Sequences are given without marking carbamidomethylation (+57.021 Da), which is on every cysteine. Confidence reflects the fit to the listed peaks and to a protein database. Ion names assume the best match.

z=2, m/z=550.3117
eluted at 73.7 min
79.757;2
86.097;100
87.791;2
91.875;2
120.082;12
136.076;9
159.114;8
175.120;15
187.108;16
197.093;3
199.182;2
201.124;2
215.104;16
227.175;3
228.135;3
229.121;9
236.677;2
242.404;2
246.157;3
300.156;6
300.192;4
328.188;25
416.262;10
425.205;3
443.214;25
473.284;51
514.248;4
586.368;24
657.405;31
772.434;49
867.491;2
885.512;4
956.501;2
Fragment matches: 175.120 -> y1 +R | 246.157 -> y2 +A | 416.262 -> y4 +GI | 473.284 -> y5 +G | 586.368 -> y6 +L | 657.405 -> y7 +A | 772.434 -> y8 +D | 885.512 -> y9 +I | 215.104 -> b2 +(fo)-SV | 328.188 -> b3 +I | 443.214 -> b4 +D | 514.248 -> b5 +A | 197.093 -> b2-H2O | 425.205 -> b4-H2O | 187.108 -> a2 | 300.192 -> a3 | 201.124 -> internal ID-CO | 228.135 -> internal LGG | 229.121 -> internal ID | 300.156 -> internal IDA | 86.097 -> imm L/I
Proposed sequence: (fo)-SVIDALGGIAR
Est. probability: 85%
Could also be: other 15%
Error: +5.0 ppm | Bond coverage: 8 of 10 | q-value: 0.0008

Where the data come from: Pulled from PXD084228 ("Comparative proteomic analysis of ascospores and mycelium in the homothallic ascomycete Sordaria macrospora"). Species of origin: Sordaria macrospora. The sample: genotype: wild type; medium: SWG medium. Digestion of the proteins employed trypsin. MS instrument: Q Exactive HF | fragmentation: HCD.